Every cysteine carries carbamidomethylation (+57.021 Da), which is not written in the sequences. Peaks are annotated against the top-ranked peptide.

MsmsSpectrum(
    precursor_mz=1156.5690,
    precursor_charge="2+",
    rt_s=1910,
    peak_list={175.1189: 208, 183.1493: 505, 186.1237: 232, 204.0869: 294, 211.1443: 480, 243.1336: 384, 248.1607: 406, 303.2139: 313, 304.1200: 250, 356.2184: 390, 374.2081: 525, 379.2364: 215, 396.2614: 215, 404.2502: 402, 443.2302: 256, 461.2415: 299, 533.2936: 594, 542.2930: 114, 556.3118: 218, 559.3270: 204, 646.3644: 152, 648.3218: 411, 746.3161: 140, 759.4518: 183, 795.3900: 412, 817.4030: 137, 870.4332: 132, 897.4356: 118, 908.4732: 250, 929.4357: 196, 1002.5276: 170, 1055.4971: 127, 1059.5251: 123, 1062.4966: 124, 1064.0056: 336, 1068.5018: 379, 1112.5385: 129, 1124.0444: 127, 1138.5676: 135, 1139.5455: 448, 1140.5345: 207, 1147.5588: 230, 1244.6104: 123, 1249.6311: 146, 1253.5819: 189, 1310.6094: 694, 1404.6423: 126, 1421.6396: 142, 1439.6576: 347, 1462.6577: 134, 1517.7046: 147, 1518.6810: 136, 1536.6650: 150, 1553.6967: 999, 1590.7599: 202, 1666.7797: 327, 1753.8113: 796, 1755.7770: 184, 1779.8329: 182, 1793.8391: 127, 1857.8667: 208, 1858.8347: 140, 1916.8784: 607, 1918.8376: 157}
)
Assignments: y2 +TK = 248.16, y4 +GV = 404.25, y5 +E = 533.29, y6 +D = 648.32, y7 +F = 795.39, y8 +L = 908.47, y9 +C = 1068.50, y10 +A = 1139.55, y11 +N = 1253.58, y12 +G = 1310.61, y13 +E = 1439.66, y14 +N = 1553.70, y15 +I = 1666.78, y16 +S = 1753.81, y17 +Y = 1916.88, y19^2 +PI = 1064.01, b2 +GK = 186.12, b4 +PI = 396.26, b5 +Y = 559.33, b6 +S = 646.36, b7 +I = 759.45, b9 +NE = 1002.53, b13 = 1404.64, b16 +LFD = 1779.83, y13-H2O = 1421.64, y14-NH3 = 1536.67, y19-NH3^2 = 1055.50, b4-NH3 = 379.24, b5-NH3 = 542.29, precursor-H2O^2 = 1147.56, int PI-CO = 183.15, int PI = 211.14, int PIY = 374.21, int PIYS = 461.24
Likeliest peptide: GKPIYSINEGNACLFDEGVTK
Confidence: very high
Neutral mass: 2311.123 Da

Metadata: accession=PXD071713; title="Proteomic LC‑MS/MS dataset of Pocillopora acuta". In terms of species, the sample is from Pocillopora acuta. Protease for the digest: trypsin. Acquisition details: instrument Q Exactive HF, fragmentation HCD.